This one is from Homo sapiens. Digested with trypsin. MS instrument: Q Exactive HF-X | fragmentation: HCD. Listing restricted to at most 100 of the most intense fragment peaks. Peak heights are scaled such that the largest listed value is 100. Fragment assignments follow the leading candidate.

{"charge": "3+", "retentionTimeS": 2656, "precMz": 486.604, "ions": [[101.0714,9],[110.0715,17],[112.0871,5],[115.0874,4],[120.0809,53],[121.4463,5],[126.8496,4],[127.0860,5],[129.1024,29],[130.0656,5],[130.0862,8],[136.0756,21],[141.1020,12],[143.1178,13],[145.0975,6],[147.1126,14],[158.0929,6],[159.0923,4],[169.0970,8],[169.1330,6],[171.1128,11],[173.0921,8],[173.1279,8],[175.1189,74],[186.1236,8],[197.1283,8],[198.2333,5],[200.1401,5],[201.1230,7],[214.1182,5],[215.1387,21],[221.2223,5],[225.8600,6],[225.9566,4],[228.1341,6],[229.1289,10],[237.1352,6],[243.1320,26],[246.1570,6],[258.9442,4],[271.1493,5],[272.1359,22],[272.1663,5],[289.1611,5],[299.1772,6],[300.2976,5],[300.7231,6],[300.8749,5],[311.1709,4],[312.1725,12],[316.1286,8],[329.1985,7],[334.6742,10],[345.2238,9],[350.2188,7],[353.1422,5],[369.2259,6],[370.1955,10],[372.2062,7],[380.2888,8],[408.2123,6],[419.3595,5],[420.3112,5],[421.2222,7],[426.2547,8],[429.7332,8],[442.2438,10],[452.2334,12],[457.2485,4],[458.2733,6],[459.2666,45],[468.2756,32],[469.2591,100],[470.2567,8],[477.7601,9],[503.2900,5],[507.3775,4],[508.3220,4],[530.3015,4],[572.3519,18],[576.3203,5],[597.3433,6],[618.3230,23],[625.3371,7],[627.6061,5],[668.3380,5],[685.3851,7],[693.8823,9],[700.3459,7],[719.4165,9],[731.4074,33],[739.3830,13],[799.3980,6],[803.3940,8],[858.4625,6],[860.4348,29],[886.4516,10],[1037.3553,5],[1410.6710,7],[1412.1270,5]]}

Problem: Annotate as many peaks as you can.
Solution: 112.0871 (immonium R-17); 120.0809 (immonium F); 141.1020 (a2); 158.0929 (y1-17); 169.0970 (b2); 175.1189 (y1); 214.1182 (GGV internal); 228.1341 (a3); 229.1289 (y2-17); 246.1570 (y2); 271.1493 (RGG internal); 345.2238 (y3); 370.1955 (b8^2); 442.2438 (y4-17); 459.2666 (y4); 572.3519 (y5); 597.3433 (a7); 625.3371 (b7); 693.8823 (y13^2); 719.4165 (y6); 739.3830 (b8); 858.4625 (a9); 886.4516 (b9)

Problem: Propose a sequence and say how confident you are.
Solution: APSRGGVNFLNVAR (confidence 99%)

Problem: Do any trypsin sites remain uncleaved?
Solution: Yes, 1: after R4.